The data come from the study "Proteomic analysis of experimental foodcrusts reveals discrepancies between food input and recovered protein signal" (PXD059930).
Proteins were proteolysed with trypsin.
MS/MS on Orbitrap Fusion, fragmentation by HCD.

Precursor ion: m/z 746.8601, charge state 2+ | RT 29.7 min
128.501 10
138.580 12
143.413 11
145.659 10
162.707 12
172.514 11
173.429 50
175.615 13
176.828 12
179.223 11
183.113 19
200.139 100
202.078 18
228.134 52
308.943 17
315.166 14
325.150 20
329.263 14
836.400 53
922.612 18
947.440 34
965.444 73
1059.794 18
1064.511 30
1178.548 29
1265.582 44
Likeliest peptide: NLSNVEGTETDSVK
Assignment confidence: strong
Alternative assignments: none in contention
Mass error: +0.2 ppm
Bonds covered: 5 of 13
Protein: Titin isoform X1 (ttn.2, A0A1S3PNJ9)
Taxon: Salmo salar
Order not fixed by the main ion series: N1-L2, G7-K14
Peak annotations:
m/z 200.14: a2
m/z 228.13: b2
m/z 315.17: b3
m/z 836.40: y8
m/z 947.44: y9-H2O
m/z 965.44: y9
m/z 1064.51: y10
m/z 1178.55: y11
m/z 1265.58: y12